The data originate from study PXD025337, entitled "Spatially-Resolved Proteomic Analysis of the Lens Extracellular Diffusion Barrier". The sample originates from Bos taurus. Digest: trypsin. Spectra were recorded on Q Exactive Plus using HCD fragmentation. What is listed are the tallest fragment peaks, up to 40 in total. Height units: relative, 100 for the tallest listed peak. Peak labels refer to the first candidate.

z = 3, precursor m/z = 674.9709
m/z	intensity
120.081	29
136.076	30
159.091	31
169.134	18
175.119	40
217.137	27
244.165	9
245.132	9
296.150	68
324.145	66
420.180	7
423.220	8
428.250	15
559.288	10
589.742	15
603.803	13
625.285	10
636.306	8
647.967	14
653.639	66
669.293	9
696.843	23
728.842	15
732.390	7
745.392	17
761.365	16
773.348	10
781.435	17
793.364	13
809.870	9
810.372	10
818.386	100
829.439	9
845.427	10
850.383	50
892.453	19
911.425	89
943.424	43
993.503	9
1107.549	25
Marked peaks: none
Assignment: none found
Neutral mass: 2021.891 Da